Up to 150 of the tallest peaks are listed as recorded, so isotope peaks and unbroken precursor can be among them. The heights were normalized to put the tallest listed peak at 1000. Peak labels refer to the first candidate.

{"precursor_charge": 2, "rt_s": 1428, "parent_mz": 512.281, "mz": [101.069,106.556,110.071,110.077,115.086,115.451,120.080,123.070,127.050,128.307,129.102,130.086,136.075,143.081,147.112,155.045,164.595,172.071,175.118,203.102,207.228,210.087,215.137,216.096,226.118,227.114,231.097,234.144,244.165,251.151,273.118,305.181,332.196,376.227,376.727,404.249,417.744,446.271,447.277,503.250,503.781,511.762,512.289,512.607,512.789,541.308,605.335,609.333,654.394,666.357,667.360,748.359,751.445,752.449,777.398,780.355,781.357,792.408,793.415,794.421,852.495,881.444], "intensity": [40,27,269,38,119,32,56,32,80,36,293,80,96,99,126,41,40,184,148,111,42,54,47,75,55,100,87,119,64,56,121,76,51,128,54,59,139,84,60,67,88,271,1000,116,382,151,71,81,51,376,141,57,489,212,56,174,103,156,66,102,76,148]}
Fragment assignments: 751.445 y7; 129.102 y1-H2O; 110.071 imm. H; 752.449 y7 M+1; 172.071 b2; 541.308 y5; 417.744 y8-H2O^2+; 376.227 y7^2+; 147.112 y1; 273.118 b3; 234.144 y2; 130.086 y1-NH3; 305.181 y3; 852.495 y8; 605.335 internal PLHVAS; 404.249 y4; 376.727 y7^2+ M+1; 654.394 y6; 155.045 b2-NH3
Best match: GNTPLHVASK
ID confidence: high
Elemental formula: C44H74N14O14
Cleavages seen: 8 of 9
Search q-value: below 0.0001
Source protein: ARF GTPase-activating protein GIT2 (GIT2, Q14161)
Location: 167-176
Order not shown by the fragments: G1-N2

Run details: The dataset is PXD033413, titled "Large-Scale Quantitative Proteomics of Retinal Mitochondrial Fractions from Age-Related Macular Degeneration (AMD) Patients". Organism of origin: Homo sapiens. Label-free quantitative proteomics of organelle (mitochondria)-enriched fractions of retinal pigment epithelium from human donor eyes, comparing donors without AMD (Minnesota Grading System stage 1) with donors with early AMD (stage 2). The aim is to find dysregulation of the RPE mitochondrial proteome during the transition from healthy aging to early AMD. Sample conditions: material: retinal pigment epithelium, organelle-enriched fraction; clinical group: no AMD (Minnesota Grading System stage 1). Digestion was done with trypsin. Acquired on Orbitrap Fusion Lumos.